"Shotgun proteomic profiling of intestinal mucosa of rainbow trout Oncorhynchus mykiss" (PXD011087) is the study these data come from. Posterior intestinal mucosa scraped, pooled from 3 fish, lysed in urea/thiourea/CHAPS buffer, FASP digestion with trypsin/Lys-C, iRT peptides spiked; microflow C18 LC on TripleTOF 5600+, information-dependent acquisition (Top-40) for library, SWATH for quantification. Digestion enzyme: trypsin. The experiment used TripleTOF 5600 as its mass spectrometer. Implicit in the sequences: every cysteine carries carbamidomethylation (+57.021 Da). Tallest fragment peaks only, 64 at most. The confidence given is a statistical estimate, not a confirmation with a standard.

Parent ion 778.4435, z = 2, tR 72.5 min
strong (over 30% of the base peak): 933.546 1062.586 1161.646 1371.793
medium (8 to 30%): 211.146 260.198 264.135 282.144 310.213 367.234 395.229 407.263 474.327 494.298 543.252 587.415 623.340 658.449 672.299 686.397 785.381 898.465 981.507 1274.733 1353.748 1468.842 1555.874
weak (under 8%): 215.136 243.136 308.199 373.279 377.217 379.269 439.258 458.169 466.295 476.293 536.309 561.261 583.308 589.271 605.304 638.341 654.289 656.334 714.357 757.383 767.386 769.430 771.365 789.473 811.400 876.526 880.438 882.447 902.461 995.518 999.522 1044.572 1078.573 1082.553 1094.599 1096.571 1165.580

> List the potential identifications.
SPPLVEGSMALTILK 99%

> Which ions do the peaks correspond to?
* 211.146 = int. PL
* 260.198 = y2
* 264.135 = b3-H2O
* 282.144 = b3
* 310.213 = int. PLV
* 367.234 = a4
* 373.279 = y3
* 377.217 = b4-H2O
* 395.229 = b4
* 407.263 = int. PPLV
* 439.258 = int. PLVE
* 474.327 = y4
* 476.293 = b5-H2O
* 494.298 = b5
* 536.309 = int. PPLVE
* 583.308 = int. PLVEGS
* 587.415 = y5
* 623.340 = b6
* 658.449 = y6
* 686.397 = y13²⁺
* 767.386 = b8
* 769.430 = prec-H2O²⁺
* 876.526 = y8
* 933.546 = y9
* 1044.572 = y10-H2O
* 1062.586 = y10
* 1082.553 = b11
* 1161.646 = y11
* 1165.580 = b12-H2O
* 1274.733 = y12
* 1371.793 = y13
* 1468.842 = y14
* 1555.874 = prec

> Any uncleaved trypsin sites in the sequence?
No.

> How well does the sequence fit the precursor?
Since the calculated m/z is 778.4418, the error works out to +2.1 ppm.